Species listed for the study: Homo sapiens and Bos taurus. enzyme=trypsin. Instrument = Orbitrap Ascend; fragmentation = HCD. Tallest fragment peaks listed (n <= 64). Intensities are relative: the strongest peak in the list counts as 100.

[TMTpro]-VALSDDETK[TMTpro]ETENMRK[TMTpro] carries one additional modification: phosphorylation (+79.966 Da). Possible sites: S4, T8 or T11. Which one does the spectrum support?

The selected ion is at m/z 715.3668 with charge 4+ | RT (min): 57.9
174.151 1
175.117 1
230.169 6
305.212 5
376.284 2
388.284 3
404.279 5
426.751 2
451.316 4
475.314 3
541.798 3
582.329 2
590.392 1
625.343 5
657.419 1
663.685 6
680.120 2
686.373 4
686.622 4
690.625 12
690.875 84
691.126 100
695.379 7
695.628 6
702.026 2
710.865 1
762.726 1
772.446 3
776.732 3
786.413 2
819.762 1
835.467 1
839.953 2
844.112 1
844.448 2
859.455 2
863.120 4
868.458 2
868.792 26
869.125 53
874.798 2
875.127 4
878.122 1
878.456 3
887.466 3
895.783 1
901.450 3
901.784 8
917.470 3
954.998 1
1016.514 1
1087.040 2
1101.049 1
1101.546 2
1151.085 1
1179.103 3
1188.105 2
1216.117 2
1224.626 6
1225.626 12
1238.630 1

Looking at y10+++ at 625.343, y11+++ at 663.685 and y12+++ at 702.026, the match is with S4, not with T8. The fragment evidence, y6++ at 541.798, y10+++ at 625.343 and y11+++ at 663.685, agrees with S4 but not with T11. The modified residue is S4: [TMTpro]-VALS[Phospho]DDETK[TMTpro]ETENMRK[TMTpro].

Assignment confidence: near certain, 98%
Interpreted peaks:
y1: 451.316
y4++: 426.751
y6++: 541.798
y9+++: 582.329
y10+++: 625.343
y11+++: 663.685
y12+++: 702.026
b1: 404.279
b2: 475.314
y2-NH3: 590.392
y4-NH3: 835.467
y13-H3PO4++: 1087.040
y15-H3PO4++: 1179.103
b4-H3PO4: 657.419
b5-H3PO4: 772.446
b6-H3PO4: 887.466
b7-H3PO4: 1016.514
b10-H3PO4++: 839.953
b12-H3PO4++: 954.998
a1: 376.284
precursor-H3PO4++++: 690.875
precursor-H2O++++: 710.865
whole tag: 305.212
precursor-H3PO4++++ isotope: 691.126